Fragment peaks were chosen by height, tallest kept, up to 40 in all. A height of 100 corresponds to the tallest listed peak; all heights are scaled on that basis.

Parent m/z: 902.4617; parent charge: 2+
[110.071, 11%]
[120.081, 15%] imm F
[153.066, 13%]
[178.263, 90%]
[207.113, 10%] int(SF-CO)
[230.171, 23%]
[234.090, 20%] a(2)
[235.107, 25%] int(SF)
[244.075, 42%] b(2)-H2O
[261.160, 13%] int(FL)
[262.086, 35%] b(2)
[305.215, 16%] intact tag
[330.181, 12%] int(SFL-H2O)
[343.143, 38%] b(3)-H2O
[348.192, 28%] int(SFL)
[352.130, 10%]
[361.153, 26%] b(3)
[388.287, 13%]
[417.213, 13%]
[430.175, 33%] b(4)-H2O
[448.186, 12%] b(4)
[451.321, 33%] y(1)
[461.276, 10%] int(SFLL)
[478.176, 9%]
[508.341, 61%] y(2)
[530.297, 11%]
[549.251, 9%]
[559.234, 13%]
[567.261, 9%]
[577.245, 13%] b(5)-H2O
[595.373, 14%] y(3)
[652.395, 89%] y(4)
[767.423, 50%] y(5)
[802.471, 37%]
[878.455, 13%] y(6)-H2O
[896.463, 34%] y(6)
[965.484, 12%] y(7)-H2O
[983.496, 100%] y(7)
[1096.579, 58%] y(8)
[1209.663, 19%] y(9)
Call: C(+57.02)TVSFLLSEDGSGK(+304.21)
Confidence: secure
Modified residues: carbamidomethylation on C1 and a TMTpro tag on K14 | Molecular formula: C71[13C]7H127N17[15N]2O27S | Theoretical neutral mass: 1802.9045 Da | Backbone bonds with an ion: 12 of 13 | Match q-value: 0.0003 | Protein's organism: Mus musculus | Order taken from the database: C1-T2

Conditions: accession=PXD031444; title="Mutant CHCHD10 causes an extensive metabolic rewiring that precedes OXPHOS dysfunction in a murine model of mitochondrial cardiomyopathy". The sample comes from Mus musculus. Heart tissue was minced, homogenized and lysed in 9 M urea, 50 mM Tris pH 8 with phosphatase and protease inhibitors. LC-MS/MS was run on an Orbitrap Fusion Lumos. Sample details: material: heart. Digestion protease: trypsin. The instrument was Orbitrap Fusion Lumos, and the fragmentation method was HCD.